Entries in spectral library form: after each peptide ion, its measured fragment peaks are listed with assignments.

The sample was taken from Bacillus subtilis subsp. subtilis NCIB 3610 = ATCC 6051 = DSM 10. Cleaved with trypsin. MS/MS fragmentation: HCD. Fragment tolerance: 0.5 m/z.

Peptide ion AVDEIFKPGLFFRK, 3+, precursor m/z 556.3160
215.28 = 131
233.13 = 95
235.11 = 84
245.05 = 361
276.17 = 316
277.16 = 85
286.15 = 171 b3 or y2-NH3
288.17 = 439
305.24 = 139
358.14 = 351
372.23 = 110
410.11 = 83
415.12 = 90 b4
428.62 = 163
432.85 = 208 y7++
457.06 = 82
460.10 = 136
488.10 = 84
496.47 = 273
499.64 = 142 y12+++
505.11 = 85
528.08 = 126 b5
538.20 = 145
539.14 = 200
547.32 = 97
559.22 = 112
570.29 = 261 y9++
597.16 = 86 y4
627.15 = 355 y10++
684.78 = 134
691.62 = 304 y11++
736.32 = 175
740.12 = 82
748.67 = 491 y12++
749.39 = 906
793.17 = 151
864.42 = 999 y7
865.52 = 376 y7 isotope
992.62 = 115 y8
1139.64 = 90 y9
Assignment confidence: 0.99